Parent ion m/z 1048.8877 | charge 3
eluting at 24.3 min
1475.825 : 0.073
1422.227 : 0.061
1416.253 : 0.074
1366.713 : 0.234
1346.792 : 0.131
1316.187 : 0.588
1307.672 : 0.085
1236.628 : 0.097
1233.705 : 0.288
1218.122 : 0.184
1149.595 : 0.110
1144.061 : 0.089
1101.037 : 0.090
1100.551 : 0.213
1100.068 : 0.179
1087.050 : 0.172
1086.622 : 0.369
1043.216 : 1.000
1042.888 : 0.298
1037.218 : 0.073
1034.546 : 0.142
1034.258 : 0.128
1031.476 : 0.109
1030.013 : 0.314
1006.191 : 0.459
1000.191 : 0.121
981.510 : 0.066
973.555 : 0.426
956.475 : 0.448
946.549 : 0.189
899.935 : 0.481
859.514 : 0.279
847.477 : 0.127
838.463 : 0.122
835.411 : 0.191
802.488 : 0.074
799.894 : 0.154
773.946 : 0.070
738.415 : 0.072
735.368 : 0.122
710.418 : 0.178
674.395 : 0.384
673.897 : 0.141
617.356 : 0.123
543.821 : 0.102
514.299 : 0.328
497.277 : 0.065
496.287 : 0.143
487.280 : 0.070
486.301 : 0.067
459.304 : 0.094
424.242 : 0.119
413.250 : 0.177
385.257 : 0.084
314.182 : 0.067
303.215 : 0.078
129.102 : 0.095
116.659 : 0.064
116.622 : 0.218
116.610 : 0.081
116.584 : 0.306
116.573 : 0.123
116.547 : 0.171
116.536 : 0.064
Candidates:
* KGQVTPVHVYTSGDEAELFLNGKSQGVRK (confident, 99%)
Mods: none | Precursor error: +1.6 ppm | Precursor neutral mass: 3143.641 Da | Residues whose order the peaks leave open: G2-Q3, P6-V7, Y10-D14, S24-Q25, G26-V27, R28-K29
Peaks accounted for: [(129.102, "y1-H2O"), (303.215, "y2"), (314.182, "b3"), (385.257, "y3-NH3"), (413.250, "b4"), (424.242, "b8^2+"), (459.304, "y4"), (486.301, "a5"), (487.280, "y9^2+"), (496.287, "b5-H2O"), (497.277, "b5-NH3"), (514.299, "b5"), (543.821, "y10^2+"), (617.356, "y11^2+"), (673.897, "y12^2+"), (674.395, "y6"), (710.418, "b7"), (735.368, "b14^2+"), (738.415, "y13^2+"), (773.946, "y14^2+"), (799.894, "b15^2+"), (802.488, "y7"), (835.411, "b16^2+"), (838.463, "y15^2+"), (847.477, "b8"), (859.514, "y8"), (899.935, "b17^2+"), (946.549, "b9"), (956.475, "b18^2+"), (973.555, "y9"), (1006.191, "y28^3+"), (1030.013, "b19^2+"), (1042.888, "p-H2O^3+"), (1043.216, "p-NH3^3+"), (1086.622, "y10"), (1100.068, "y20^2+"), (1149.595, "y21^2+"), (1218.122, "y22^2+"), (1233.705, "y11"), (1307.672, "y24-NH3^2+"), (1316.187, "y24^2+"), (1346.792, "y12"), (1366.713, "y25^2+"), (1416.253, "y26^2+"), (1475.825, "y13")]

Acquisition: Sample from Akkermansia muciniphila ATCC BAA-835. The sample: strain: MucT (ATCC BAA-835); material: cells; medium: basal medium; treatment: vehicle control; time: 21 h. Proteins were proteolysed with trypsin. Recorded with HCD fragmentation (instrument: Orbitrap Exploris 480).